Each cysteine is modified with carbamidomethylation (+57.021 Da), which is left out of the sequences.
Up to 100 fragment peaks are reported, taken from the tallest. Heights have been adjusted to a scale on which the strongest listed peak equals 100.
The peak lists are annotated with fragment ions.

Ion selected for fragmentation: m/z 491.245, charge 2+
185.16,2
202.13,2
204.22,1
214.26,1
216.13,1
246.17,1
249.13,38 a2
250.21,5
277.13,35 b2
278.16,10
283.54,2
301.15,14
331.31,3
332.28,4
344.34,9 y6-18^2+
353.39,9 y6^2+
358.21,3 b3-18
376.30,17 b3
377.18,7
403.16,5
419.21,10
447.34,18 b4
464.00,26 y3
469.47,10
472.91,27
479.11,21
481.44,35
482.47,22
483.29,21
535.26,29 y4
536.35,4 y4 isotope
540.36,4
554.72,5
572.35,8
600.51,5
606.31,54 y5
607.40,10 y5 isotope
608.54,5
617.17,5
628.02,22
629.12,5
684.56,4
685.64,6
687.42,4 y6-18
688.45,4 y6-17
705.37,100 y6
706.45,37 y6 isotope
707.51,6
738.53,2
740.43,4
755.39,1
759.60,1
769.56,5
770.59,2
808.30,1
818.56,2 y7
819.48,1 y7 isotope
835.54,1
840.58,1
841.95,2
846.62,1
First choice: YLVAACER
Est. probability: 0.98
Theoretical neutral mass: 980.4750 Da
Share of listed intensity explained: 57%
Bond coverage: 5 of 7
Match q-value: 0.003

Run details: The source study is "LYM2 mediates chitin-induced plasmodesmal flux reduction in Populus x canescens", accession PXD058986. Organism(s): Populus tremula x Populus alba. Experimental condition: strain: INRA 717-1B4; material: leaf; extract: chitin bead affinity pull-down, SDS-PAGE gel slice in-gel tryptic digest. Cleaved with trypsin. The instrument used was LTQ Orbitrap Velos. Fragments were measured at unit resolution, so match them within 0.5 m/z.